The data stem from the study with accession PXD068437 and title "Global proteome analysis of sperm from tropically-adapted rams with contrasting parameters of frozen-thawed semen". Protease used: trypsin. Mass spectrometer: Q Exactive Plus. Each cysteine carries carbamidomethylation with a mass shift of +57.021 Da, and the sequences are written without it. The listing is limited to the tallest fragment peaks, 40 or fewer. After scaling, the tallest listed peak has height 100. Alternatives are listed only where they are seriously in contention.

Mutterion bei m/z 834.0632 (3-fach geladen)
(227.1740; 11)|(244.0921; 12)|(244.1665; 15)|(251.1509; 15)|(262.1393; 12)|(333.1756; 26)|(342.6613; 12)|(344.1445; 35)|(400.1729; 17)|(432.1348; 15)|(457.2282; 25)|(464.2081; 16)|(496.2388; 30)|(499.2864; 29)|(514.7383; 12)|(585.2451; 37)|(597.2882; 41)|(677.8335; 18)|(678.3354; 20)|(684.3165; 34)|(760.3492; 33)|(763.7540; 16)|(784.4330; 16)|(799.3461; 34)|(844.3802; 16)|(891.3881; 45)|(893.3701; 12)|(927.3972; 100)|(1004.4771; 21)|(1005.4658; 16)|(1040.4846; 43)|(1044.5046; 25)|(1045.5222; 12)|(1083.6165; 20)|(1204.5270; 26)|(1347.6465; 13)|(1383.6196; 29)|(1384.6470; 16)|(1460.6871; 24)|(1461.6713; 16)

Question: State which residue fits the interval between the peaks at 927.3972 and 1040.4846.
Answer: The peaks are 113.0874 apart, matching leucine or isoleucine (L/I) with residue mass 113.0841.

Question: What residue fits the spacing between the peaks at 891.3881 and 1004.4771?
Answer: The interval measures 113.0890 and matches leucine or isoleucine (L/I), residue mass 113.0841.

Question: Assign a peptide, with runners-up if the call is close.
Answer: HISSCVDQILDDLLMYTYADK (prob. 0.99)

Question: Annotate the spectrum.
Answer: 227.1740: internal-IL, 244.0921: internal-DQ, 251.1509: b2, 262.1393: y2, 333.1756: y3, 342.6613: b6^2, 344.1445: internal-LDD, 400.1729: b7^2, 457.2282: internal-ILDD, 464.2081: b8^2, 496.2388: y4, 585.2451: b5, 597.2882: y5, 684.3165: b6, 760.3492: y6, 799.3461: b7, 891.3881: y7, 927.3972: b8, 1004.4771: y8, 1040.4846: b9, 1383.6196: b12, 1460.6871: y12